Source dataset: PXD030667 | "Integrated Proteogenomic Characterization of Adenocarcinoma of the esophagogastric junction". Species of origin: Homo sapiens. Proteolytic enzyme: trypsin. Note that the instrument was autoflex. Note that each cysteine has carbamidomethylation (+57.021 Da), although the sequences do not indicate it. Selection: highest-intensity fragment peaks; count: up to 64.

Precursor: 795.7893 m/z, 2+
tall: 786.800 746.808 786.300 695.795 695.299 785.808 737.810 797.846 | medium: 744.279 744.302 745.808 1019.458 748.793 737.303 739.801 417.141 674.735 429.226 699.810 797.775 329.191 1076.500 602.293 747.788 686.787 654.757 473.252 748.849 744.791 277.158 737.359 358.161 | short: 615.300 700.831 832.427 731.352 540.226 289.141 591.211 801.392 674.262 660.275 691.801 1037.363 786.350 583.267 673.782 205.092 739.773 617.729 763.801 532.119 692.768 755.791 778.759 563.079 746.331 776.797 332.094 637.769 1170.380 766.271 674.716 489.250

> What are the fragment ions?
786.80 = prec-18(2+) | 746.81 = prec-98(2+) | 1019.46 = y10 | 417.14 = b4-98 | 329.19 = y3 | 1076.50 = y11 | 602.29 = y6 | 473.25 = y5 | 801.39 = y8 | 763.80 = prec-64(2+) | 637.77 = y13-98(2+)

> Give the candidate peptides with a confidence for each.
M(ox)AS(ph)EGSMAQEGSPGR
Match confidence: high
Competing matches: none found

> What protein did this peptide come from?
Transmembrane protein 139 (TMEM139, Q8IV31), residues 144 to 158.